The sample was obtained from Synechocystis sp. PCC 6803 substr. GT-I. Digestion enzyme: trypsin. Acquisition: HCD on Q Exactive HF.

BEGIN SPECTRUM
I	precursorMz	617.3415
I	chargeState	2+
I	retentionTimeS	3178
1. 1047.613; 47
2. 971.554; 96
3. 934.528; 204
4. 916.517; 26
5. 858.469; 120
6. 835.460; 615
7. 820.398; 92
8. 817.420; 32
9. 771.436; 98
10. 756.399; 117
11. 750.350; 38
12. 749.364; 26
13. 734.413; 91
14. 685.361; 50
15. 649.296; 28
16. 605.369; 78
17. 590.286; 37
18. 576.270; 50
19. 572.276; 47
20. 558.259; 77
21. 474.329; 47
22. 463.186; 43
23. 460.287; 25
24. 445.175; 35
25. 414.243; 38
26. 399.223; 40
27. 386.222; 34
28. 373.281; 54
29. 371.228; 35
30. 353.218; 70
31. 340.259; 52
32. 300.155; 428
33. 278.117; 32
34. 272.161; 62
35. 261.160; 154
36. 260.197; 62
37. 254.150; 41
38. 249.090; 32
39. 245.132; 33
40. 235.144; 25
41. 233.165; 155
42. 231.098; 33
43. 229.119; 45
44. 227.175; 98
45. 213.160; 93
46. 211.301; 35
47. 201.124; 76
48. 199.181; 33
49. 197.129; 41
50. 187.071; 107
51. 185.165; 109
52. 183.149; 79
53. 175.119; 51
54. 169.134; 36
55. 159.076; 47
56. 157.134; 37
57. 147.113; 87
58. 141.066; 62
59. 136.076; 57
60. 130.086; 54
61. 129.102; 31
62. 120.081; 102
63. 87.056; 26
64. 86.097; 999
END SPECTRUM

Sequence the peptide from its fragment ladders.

With a charge of 2+, the precursor at m/z 617.3415 amounts to 1232.668 Da as a neutral molecule.

Stepping through the y ions from the C-terminus, beginning from water plus a proton (19.018):
y1 147.113: +128.095 = K
y2 260.197: +113.084 = L/I
y3 373.281: +113.084 = L/I
y4 474.329: +101.048 = T
y5 605.369: +131.040 = M
y6 734.413: +129.044 = E
y7 835.460: +101.047 = T
y8 934.528: +99.068 = V
y9 1047.613: +113.085 = L/I
How far from the last y ion to MH+? 186.06 = a gap (could be W, or A + D, or E + G, in either order)

b ladder as read from the N-terminus, with a proton (1.007) as the base:
b ion 187.071: +186.064 = a gap (could be W, or A + D, or E + G, in either order)
b ion 300.155: +113.084 = L/I
b ion 399.223: +99.068 = V

Partial sequence: {186.064}LVTEMTLLK. L is written for L/I.

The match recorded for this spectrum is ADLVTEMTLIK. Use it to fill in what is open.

- AD: calculated 186.064, observed 186.064
Total: 1232.669 Da calculated, 1232.668 Da from the precursor.

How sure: confident
Marked peaks: 86.097 = L/I immonium, 129.102 = y1-H2O, 130.086 = y1-NH3, 147.113 = y1, 159.076 = a2, 185.165 = internal LV-CO, 187.071 = b2, 199.181 = internal LI-CO, 201.124 = internal VT, 213.160 = internal LV, 227.175 = internal LI, 229.119 = internal DL, 231.098 = internal TE, 260.197 = y2, 272.161 = a3, 300.155 = b3, 371.228 = a4, 373.281 = y3, 399.223 = b4, 463.186 = internal TEMT, 474.329 = y4, 605.369 = y5, 734.413 = y6, 835.460 = y7, 916.517 = y8-H2O, 934.528 = y8, 1047.613 = y9